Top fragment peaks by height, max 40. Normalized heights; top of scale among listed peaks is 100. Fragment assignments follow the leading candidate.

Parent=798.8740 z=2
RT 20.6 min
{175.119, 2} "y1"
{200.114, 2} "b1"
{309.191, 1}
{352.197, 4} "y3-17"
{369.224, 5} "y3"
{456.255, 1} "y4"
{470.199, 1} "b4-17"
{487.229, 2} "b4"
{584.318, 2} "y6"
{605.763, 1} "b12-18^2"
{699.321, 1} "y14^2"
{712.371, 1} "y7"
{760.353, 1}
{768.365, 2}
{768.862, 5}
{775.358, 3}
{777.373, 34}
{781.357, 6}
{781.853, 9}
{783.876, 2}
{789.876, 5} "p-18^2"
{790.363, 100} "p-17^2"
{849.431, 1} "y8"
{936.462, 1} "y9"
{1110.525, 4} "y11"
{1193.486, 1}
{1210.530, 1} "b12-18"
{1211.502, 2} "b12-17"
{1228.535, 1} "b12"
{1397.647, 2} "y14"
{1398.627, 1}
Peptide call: [+43.0058]-RSAESSSHQGASPPR (confidence 90%)
Chemical formula: C62H101N25O25
Calculated monoisotopic mass: 1595.7400 Da
Precursor mass error: -4.1 ppm
Intensity explained: 68%
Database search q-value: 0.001
Measured neutral mass: 1595.733 Da
Stretches of unproven order: S2-E4, G10-A11

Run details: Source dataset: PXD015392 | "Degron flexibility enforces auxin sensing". The biological source of the sample is Arabidopsis thaliana. Protein cleavage by trypsin. Data acquired on Q Exactive Plus.